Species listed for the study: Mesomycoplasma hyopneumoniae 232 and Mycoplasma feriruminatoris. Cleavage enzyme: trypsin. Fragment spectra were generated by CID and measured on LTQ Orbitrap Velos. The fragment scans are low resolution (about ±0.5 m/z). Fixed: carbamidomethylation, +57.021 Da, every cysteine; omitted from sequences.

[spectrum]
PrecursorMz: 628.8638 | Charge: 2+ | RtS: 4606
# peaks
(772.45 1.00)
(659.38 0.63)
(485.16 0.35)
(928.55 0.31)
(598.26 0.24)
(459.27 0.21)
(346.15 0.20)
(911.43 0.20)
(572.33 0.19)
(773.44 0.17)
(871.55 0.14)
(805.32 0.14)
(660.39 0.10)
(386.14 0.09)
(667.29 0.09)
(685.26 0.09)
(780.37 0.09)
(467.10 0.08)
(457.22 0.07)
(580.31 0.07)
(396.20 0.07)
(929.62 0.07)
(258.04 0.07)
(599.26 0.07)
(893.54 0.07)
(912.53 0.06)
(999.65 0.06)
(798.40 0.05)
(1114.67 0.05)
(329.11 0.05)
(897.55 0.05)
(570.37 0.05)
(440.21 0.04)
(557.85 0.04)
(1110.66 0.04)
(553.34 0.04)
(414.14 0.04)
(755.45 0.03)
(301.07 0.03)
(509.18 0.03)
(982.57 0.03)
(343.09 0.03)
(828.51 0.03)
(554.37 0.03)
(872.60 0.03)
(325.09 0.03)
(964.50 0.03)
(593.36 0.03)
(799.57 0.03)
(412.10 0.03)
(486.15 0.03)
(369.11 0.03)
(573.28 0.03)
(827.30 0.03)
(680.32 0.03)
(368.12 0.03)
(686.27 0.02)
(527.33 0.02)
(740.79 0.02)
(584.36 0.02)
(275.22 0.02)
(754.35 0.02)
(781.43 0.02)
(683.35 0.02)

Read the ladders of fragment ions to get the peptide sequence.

Taking the precursor at m/z 628.8638 with its charge of 2+, we get a neutral mass of 1255.713 Da.

y ions, from the C-terminus, starting at water plus a proton (19.018):
y2 275.22: +256.20 = maybe K/Q + K/Q
y3 346.15: +70.93 = A
y4 459.27: +113.12 = L/I
y5 572.33: +113.06 = L/I
y6 659.38: +87.05 = S
y7 772.45: +113.07 = L/I
y8 871.55: +99.10 = V
y9 928.55: +57.00 = G
y10 999.65: +71.10 = A
y11 1114.67: +115.02 = D
Remainder from the last y ion to MH+: 142.05 = maybe A + A

b fragments, read from the N-terminus, starting with one proton (1.007):
b? 258.04: +257.03 = a gap (could be A + W, or C(+57.02) + P, or E + K/Q, or R + T, in either order)
b? 386.14: +128.10 = a gap (could be K/Q, or A + G, in either order)
b? 485.16: +99.02 = V
b? 598.26: +113.10 = L/I
b? 685.26: +87.00 = S
b? 798.40: +113.14 = L/I
b? 911.43: +113.03 = L/I
b? 1110.66: +199.23 = a gap (could be A + K/Q, in either order)
Delta (MH+ - H2O - last b): 128.05 = K/Q

Across the two ladders, b 1110.66 to the complement of y 275.22: 128.15 = K/Q

Combined: (142.05 Da)DAGVLSLLA(K/Q)(K/Q). These steps give only the mass of each gap. L is written for L/I.

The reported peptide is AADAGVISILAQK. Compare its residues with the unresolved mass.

The gap of 142.05 is AA, calculated 142.074.
The whole peptide comes to 1255.714 Da, against 1255.713 measured.

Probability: 0.99
Peak assignments: {"772.45": "y7", "659.38": "y6", "485.16": "b6", "928.55": "y9", "598.26": "b7", "459.27": "y4", "346.15": "y3", "911.43": "b10", "572.33": "y5", "773.44": "y7 isotope", "871.55": "y8", "660.39": "y6 isotope", "386.14": "b5", "667.29": "b8-18", "685.26": "b8", "780.37": "b9-18", "467.10": "b6-18", "457.22": "a6", "580.31": "b7-18", "929.62": "y9 isotope", "258.04": "b3", "599.26": "b7 isotope", "893.54": "b10-18", "912.53": "b10 isotope", "999.65": "y10", "798.40": "b9", "1114.67": "y11", "557.85": "y11(2+)", "1110.66": "b12", "755.45": "y7-17", "301.07": "a4", "872.60": "y8 isotope", "964.50": "b11-18", "593.36": "y12(2+)", "799.57": "b9 isotope", "486.15": "b6 isotope", "573.28": "y5 isotope", "368.12": "b5-18", "686.27": "b8 isotope", "275.22": "y2", "754.35": "y7-18", "781.43": "b9-18 isotope"}